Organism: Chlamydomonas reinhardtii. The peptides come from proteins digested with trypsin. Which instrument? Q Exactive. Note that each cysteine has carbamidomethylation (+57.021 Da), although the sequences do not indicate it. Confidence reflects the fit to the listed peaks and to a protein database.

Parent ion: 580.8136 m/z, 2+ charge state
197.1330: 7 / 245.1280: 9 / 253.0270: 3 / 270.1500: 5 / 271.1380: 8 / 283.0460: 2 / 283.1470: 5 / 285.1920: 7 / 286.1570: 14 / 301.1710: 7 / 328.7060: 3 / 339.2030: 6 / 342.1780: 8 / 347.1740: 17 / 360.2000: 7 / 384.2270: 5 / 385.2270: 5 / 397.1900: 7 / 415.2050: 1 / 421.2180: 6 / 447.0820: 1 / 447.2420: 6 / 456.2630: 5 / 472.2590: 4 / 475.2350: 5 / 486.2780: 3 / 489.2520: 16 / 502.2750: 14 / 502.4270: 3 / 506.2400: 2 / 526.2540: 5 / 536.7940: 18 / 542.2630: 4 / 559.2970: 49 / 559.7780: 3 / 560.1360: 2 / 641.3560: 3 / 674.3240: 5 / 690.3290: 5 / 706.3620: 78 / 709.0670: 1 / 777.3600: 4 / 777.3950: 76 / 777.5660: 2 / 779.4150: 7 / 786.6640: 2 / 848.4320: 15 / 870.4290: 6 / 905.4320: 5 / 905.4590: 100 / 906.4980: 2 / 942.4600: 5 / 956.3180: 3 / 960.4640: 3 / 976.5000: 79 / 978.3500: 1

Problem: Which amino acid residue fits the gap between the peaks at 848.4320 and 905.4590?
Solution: The spacing of 57.0270 matches glycine (G), whose residue mass is 57.0215.

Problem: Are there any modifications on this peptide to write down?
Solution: Negative.

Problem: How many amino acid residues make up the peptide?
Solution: Peptide length = 13 residues.

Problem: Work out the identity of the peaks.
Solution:
ion	m/z
int. GAAF	347.1740
y3	360.2000
b5	384.2270
y5	502.2750
y6-NH3	542.2630
y6	559.2970
y7	706.3620
y8	777.3950
y9	848.4320
y10	905.4590
y11	976.5000

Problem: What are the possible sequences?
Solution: ALAGAAFGAAGQR
Posterior probability: 0.99